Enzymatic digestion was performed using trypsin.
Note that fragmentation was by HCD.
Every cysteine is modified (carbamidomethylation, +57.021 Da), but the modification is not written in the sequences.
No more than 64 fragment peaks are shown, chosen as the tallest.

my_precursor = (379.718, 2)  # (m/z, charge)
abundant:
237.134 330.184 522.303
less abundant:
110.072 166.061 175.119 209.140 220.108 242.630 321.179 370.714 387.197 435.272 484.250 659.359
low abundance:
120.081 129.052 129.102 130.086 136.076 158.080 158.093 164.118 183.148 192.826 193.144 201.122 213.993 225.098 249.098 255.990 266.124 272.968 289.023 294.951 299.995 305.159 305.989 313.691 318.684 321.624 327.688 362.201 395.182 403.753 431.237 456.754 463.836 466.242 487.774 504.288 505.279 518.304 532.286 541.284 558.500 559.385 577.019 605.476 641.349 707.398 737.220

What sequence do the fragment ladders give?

The precursor at m/z 379.718, charge 2+, has a neutral mass of 757.421 Da.

y-ion series, C-terminus onward, starting at 19.018 (water plus a proton):
y1 175.119: +156.101 = R
y3 435.272: +260.153 = a gap, perhaps F + L/I
y4 522.303: +87.031 = S
y5 659.359: +137.056 = H
MH+ minus the last y ion: 99.07 = V

Reading, N- to C-terminus: VHS<260.153>R (unresolved stretches are given as masses).

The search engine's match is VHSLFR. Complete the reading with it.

260.153 = LF (calculated 260.152)
Calculated mass 757.424 Da; observed 757.421 Da.

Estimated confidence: 90%
Ion assignments: 175.12 (y1+), 435.27 (y3+), 522.30 (y4+), 659.36 (y5+), 330.18 (y5++), 237.13 (b2+), 158.09 (y1-NH3+), 305.16 (y2-NH3+), 504.29 (y4-H2O+), 505.28 (y4-NH3+), 641.35 (y5-H2O+), 321.18 (y5-H2O++), 209.14 (a2+), 370.71 (parent-H2O++), 201.12 (internal SL), 225.10 (internal HS), 110.07 (imm H), 120.08 (imm F)